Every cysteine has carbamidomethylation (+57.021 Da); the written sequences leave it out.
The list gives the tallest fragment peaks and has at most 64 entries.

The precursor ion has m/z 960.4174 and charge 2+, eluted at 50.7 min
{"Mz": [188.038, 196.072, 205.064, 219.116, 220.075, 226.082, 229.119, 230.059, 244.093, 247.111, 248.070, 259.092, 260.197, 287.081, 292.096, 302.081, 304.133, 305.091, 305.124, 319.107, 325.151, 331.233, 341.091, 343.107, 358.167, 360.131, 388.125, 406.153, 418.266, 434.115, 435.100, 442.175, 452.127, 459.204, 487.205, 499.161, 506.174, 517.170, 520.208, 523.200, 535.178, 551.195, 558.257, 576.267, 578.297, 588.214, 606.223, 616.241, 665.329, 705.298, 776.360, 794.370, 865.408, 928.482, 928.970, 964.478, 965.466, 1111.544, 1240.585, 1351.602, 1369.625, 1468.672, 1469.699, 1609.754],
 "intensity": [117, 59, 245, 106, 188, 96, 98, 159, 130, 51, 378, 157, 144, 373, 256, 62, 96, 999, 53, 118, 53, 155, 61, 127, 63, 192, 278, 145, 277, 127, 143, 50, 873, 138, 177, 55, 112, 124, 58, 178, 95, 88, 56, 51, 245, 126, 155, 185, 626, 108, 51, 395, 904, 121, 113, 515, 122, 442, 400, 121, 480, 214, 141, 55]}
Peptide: CSGM[Oxidation]VEEFVAESCSAIK
How sure: very high
Other candidates: -
Mods: oxidation on M4
Elemental formula: C78H126N20O30S3
Calculated mass: 1918.8111 Da
Precursor mass error: +4.8 ppm
Explained intensity: 73%
Measured neutral mass: 1918.820 Da
Order not fixed by the main ion series: C1-S2, I16-K17
What each peak is: {"internal GM[Oxidation]": 205.06, "internal M[Oxidation]V-CO": 219.12, "a2": 220.08, "internal VE": 229.12, "b2-H2O": 230.06, "internal M[Oxidation]V": 247.11, "b2": 248.07, "internal EE": 259.09, "y2": 260.20, "b3-H2O": 287.08, "internal SGM[Oxidation]": 292.10, "internal GM[Oxidation]V": 304.13, "b3": 305.09, "internal CSA": 319.11, "y3": 331.23, "b4-CH4SO": 388.13, "y4": 418.27, "b4-H2O": 434.12, "b4": 452.13, "a5": 523.20, "b5": 551.20, "y5": 578.30, "b6-CH4SO": 616.24, "y6": 665.33, "y7-H2O": 776.36, "y7": 794.37, "y8": 865.41, "y9": 964.48, "y10": 1111.54, "y11": 1240.59, "y12": 1369.63}

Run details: Organism: Leishmania mexicana MHOM/GT/2001/U1103. Conditions of this sample: strain: MHOM/GT/2001/U1103 Cas9 T7; material: flagellar skeletons (axonemes) of promastigotes; genotype: parental (Cas9 T7); extract: detergent- and salt-insoluble flagellar skeleton fraction. For digestion, trypsin was used. The instrument in this experiment was Q Exactive; ions were fragmented by HCD.